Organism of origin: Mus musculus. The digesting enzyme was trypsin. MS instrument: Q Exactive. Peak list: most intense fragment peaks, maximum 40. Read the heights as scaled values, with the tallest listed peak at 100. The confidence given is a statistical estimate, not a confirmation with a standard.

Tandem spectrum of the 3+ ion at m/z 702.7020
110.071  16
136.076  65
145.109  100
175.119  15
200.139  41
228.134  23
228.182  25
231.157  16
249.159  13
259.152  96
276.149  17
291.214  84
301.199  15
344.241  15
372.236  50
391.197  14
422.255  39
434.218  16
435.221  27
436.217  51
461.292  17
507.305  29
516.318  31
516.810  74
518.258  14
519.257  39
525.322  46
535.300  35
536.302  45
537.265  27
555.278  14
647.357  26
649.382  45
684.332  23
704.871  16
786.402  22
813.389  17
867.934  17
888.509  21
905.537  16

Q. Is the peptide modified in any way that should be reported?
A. Yes, namely an iTRAQ 4-plex tag on the N-terminus, an iTRAQ 4-plex tag on K9 and an iTRAQ 4-plex tag on K13.

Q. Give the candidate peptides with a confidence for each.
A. [iTRAQ4plex]-NLYYDEDQK[iTRAQ4plex]LNMK[iTRAQ4plex]
Estimated confidence: secure, 99%

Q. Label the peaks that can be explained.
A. {"y(1)": 291.214, "y(2)": 422.255, "y(3)": 536.302, "y(4)": 649.382, "y(5)^2": 461.292, "y(6)^2": 525.322, "y(8)^2": 647.357, "y(9)^2": 704.871, "y(10)^2": 786.402, "y(11)^2": 867.934, "b(1)": 259.152, "b(2)": 372.236, "b(3)": 535.300, "b(5)": 813.389, "y(6)-NH3^2": 516.810, "a(1)": 231.157, "a(2)": 344.241, "a(3)": 507.305, "int(LN-CO)": 200.139, "int(LN)": 228.134, "immonium Y": 136.076, "cleaved tag": 145.109}